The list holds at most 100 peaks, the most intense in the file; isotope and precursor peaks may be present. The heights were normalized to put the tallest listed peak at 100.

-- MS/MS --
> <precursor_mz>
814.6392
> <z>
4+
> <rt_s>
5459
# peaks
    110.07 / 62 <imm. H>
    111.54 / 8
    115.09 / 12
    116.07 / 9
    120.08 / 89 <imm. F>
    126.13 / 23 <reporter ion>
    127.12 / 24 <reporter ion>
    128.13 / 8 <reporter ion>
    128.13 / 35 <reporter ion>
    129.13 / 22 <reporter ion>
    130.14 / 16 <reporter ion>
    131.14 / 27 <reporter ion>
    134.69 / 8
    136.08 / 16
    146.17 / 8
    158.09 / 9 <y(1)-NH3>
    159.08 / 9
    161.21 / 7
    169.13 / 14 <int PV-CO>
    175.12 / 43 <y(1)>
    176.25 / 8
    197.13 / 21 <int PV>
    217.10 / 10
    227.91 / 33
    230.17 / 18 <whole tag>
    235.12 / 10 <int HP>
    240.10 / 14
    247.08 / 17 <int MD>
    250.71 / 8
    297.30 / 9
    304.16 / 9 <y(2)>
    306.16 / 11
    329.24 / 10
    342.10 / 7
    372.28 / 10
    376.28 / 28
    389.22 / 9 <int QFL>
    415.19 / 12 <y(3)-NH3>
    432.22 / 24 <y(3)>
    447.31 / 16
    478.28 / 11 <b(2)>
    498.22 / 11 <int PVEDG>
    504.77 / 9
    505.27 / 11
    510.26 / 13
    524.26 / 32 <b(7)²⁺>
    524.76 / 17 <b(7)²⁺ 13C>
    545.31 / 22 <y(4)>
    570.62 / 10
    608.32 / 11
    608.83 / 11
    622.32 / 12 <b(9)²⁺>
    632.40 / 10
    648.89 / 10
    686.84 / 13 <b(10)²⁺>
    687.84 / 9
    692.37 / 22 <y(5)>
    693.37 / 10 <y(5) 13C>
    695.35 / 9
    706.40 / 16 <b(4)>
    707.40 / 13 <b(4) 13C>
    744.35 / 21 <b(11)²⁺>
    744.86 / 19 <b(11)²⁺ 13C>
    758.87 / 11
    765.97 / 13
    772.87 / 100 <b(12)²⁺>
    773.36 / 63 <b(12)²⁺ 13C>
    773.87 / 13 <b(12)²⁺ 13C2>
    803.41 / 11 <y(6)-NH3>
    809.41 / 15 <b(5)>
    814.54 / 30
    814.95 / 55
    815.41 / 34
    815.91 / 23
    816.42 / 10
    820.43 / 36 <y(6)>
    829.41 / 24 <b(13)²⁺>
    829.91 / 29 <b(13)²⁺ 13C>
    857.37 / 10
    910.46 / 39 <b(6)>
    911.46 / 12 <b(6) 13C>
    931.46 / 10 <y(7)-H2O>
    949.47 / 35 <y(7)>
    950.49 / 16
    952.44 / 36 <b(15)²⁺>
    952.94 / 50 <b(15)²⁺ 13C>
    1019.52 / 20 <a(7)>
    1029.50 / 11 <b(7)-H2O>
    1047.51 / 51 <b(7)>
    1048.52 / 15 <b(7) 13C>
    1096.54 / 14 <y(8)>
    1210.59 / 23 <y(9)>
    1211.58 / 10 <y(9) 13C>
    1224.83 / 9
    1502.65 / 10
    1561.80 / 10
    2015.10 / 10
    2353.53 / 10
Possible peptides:
1. [TMT6plex]-FTLDCTHPVEDGIMDAANFEQFLQER (confidence 0.99)
Mods: a TMT 6/10/11-plex tag on the N-terminus
Monoisotopic mass: 3254.5215 Da
Precursor mass error: +1.9 ppm
Explained intensity: 69%
Bond coverage: 20 of 25
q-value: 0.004
From protein: Large ribosomal subunit protein eL22 (RPL22, P35268)
Location: 21-46
Measured neutral mass: 3254.528 Da

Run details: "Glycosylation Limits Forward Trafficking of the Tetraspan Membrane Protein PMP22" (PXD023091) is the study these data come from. organism=Homo sapiens. Experimental condition: strain: HEK293; material: cell lysate; treatment: anti-myc co-immunoprecipitation (PMP22 bait); extract: anti-myc immunoprecipitate; method: TMT 6-plex, MudPIT LC-MS/MS. Digestion enzyme: trypsin. Ions fragmented via HCD.